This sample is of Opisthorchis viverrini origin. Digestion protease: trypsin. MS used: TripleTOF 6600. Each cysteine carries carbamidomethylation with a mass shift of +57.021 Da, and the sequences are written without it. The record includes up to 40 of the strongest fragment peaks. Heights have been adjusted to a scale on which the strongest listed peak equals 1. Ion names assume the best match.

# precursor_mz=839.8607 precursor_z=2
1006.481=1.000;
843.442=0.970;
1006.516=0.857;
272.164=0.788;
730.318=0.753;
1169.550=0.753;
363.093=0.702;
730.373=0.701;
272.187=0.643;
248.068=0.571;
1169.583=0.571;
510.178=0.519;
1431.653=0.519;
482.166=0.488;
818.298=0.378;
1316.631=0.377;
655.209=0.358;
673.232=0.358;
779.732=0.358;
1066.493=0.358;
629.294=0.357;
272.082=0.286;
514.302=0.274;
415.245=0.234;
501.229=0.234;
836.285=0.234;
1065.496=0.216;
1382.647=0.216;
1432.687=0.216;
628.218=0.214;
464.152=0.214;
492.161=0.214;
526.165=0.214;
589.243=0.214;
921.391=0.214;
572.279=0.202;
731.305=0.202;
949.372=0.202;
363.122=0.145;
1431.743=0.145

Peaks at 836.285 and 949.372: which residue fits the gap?
A difference of 113.087 is observed; it matches leucine or isoleucine (L/I), residue mass 113.084.

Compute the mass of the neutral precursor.
Take the m/z, subtract 1.00728, multiply what remains by 2, and you get 1677.707 Da.

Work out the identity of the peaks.
| m/z | ion |
|---|---|
| 248.068 | b2 |
| 272.164 | y2 |
| 363.093 | b3 |
| 492.161 | b4-H2O |
| 501.229 | y4 |
| 629.294 | y5 |
| 655.209 | b5-H2O |
| 673.232 | b5 |
| 836.285 | b6 |
| 843.442 | y7 |
| 949.372 | b7 |
| 1006.481 | y8 |
| 1169.550 | y9 |
| 1316.631 | y10 |
| 1431.653 | y11 |

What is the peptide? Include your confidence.
1. SCDFYYITQNDPR, confident

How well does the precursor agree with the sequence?
We calculate m/z 839.8619, so the error is -1.5 ppm.

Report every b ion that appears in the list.
b2, b3, b5, b6 and b7.

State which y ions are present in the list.
y2, y4, y5, y7, y8, y9, y10 and y11.

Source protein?
START domain-containing protein (T265_10708, A0A075A090), residues 189 to 201.